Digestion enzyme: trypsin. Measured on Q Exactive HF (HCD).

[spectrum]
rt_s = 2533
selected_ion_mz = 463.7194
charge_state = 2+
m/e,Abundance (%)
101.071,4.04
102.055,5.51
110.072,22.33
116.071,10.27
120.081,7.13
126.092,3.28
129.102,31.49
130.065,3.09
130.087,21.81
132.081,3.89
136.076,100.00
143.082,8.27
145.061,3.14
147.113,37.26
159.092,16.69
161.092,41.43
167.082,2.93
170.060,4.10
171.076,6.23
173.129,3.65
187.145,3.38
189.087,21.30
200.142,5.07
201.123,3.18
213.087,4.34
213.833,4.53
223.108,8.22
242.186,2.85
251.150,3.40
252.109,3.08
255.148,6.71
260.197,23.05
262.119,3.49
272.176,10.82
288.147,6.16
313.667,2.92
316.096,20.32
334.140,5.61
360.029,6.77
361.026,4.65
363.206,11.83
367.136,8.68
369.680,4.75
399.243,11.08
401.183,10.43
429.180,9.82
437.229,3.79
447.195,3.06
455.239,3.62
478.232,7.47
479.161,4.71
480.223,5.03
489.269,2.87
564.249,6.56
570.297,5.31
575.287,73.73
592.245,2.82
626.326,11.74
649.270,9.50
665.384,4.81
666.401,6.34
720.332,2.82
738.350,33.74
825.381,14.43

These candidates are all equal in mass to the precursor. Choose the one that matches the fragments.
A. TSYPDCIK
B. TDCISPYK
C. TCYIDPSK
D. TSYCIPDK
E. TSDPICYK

TSYPDCIK, labeled A.

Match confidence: near certain
Peaks accounted for: y1-H2O 129.102; y1-NH3 130.087; immonium Y 136.076; y1 147.113; a2 161.092; b2-H2O 171.076; b2 189.087; internal PD 213.087; y2-H2O 242.186; y2 260.197; y5 2+ 288.147; internal PDC 316.096; b3-H2O 334.140; y3 363.206; y6 2+ 369.680; internal PDCI 429.180; y4 478.232; internal YPDC 479.161; y5 575.287; y6-H2O 720.332; y6 738.350; y7 825.381